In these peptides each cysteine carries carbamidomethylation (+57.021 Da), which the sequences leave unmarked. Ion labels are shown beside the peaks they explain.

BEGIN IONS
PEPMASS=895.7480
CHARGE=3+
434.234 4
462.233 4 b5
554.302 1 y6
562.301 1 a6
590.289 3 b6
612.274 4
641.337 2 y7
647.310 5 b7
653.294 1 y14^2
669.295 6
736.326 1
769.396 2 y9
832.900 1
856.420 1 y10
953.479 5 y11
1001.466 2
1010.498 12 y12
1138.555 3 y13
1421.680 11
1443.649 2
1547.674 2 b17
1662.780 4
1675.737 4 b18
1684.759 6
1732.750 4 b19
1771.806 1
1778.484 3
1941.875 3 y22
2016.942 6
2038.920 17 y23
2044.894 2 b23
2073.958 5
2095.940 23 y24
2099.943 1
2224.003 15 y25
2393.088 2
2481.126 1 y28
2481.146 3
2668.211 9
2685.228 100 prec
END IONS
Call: GFSGLQGPPGSPGSPGEQGPSGASGPAGPR + a potassium ion in place of a proton (+37.956 Da) (site open)
Match confidence: 40%
Other candidates: -
Precursor neutral mass: 2684.222 Da

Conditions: Sample organism: Mus musculus. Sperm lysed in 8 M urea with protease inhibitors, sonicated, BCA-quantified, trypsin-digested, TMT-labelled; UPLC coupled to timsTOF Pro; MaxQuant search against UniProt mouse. The sample: material: sperm from caudal epididymis; time: 8 weeks old; multiplexed genotypes: Tmem232 knockout and wild type. The digest was prepared with trypsin. Data were collected on timsTOF Pro. Fragment peaks have been charge-reduced to 1+ wherever their charge could be determined.